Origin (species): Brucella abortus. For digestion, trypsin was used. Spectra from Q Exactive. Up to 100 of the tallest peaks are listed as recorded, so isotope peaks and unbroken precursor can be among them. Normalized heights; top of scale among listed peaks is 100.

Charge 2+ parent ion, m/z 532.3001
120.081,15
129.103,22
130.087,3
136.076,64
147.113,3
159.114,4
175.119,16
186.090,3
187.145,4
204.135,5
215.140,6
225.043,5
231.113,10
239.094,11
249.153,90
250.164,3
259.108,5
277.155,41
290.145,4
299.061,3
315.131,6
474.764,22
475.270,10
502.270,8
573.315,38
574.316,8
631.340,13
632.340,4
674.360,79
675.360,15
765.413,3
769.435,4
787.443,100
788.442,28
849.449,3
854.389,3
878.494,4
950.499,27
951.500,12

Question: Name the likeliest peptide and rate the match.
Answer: IYLTGINNR
Confidence: 99%

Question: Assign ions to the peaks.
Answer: 136.076: imm. Y | 175.119: y1 | 187.145: internal LT-CO | 215.140: internal LT | 277.155: b2 | 573.315: y5 | 574.316: y5 iso1 | 674.360: y6 | 675.360: y6 iso1 | 769.435: y7-H2O | 787.443: y7 | 788.442: y7 iso1 | 950.499: y8 | 951.500: y8 iso1

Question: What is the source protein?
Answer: LPS-assembly protein LptD (lptD, Q57E55), residues 357 to 365.